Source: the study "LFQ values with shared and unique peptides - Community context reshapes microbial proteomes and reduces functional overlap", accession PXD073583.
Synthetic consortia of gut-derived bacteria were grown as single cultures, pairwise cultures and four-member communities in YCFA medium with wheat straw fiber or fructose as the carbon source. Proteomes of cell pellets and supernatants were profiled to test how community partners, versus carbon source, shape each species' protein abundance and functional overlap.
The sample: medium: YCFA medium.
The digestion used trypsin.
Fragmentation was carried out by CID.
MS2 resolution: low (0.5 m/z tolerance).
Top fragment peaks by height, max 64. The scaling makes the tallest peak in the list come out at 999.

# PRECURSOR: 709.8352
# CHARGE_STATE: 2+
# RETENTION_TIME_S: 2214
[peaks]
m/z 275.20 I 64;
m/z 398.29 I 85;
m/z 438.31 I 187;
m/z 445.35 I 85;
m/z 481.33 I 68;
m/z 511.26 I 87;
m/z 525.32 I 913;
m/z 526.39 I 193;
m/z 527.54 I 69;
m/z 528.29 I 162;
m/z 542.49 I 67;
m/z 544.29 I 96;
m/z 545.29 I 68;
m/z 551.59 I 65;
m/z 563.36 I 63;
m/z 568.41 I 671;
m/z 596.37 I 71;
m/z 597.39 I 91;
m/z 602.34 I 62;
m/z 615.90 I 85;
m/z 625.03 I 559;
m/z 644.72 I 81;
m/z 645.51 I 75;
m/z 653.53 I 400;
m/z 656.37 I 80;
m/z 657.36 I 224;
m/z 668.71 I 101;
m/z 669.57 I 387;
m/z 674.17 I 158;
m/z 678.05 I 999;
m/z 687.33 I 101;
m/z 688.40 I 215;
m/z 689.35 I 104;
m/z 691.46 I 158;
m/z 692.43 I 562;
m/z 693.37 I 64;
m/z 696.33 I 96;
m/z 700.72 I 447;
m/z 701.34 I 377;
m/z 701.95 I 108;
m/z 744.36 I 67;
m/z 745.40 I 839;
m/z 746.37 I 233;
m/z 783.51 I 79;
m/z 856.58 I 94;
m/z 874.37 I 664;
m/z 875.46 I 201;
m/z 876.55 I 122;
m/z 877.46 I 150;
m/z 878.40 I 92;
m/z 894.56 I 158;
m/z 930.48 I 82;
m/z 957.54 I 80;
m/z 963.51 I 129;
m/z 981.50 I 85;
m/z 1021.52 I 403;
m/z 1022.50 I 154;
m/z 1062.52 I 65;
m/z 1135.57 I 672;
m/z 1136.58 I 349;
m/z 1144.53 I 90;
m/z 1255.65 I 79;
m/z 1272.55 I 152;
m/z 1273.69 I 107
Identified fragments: 275.20 is y2 | 438.31 is y3 | 525.32 is y4 | 688.40 is y5 | 745.40 is y6 | 874.37 is y7 | 1021.52 is y8 | 511.26 is y8++ | 1135.57 is y9 | 568.41 is y9++ | 625.03 is y10++ | 653.53 is y11++ | 398.29 is b4 | 894.56 is b8 | 981.50 is b9 | 1144.53 is b10 | 1272.55 is b11 | 528.29 is b5-NH3 | 656.37 is b6-H2O | 657.36 is b6-NH3 | 877.46 is b8-NH3 | 963.51 is b9-H2O | 1255.65 is b11-NH3 | 700.72 is precursor-H2O++ | 526.39 is y4 isotope | 689.35 is y5 isotope | 746.37 is y6 isotope | 875.46 is y7 isotope | 878.40 is b8-NH3 isotope | 1022.50 is y8 isotope | 1136.58 is y9 isotope | 1273.69 is b11 isotope
Possible identities:
  LGINM(ox)EGYSYQK, probability 99%
Modifications: oxidation on M5
Formula: C62H95N15O21S
Theoretical neutral mass: 1417.6548 Da
Share of listed intensity explained: 65%
Cleavages seen: 11 of 11
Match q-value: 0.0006
Protein match: Helicase HerA-like C-terminal domain-containing protein (SAMN02745229_01983, A0A1M5Z3N8)
Protein positions: 83-94
Organism: Butyrivibrio fibrisolvens
Order not shown by the fragments: none